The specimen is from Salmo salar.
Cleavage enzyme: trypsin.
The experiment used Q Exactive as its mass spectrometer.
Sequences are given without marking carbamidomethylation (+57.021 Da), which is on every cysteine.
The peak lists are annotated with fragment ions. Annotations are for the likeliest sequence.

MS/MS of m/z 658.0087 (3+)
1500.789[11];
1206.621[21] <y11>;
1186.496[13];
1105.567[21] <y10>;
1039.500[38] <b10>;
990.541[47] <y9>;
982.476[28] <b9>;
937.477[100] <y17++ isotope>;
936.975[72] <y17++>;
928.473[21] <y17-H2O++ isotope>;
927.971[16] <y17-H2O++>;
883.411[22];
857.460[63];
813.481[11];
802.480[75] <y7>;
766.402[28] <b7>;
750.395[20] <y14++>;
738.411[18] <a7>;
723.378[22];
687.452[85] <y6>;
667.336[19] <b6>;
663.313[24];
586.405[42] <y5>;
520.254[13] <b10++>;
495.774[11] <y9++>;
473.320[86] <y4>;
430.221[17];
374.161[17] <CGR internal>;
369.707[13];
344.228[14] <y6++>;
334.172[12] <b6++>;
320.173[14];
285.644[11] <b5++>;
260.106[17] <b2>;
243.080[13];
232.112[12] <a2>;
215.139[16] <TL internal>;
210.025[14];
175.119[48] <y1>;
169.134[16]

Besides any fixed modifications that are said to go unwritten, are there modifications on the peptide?
No reportable modification.

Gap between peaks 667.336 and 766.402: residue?
The interval measures 99.066 and matches valine (V), residue mass 99.068.

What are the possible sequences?
- VCGRPPVTDGMDTLGLKR (0.99)

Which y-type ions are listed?
y1, y4, y5, y6, y7, y9, y10, y11, y14 and y17.

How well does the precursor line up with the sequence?
The expected m/z is 658.0083, making the error +0.6 ppm.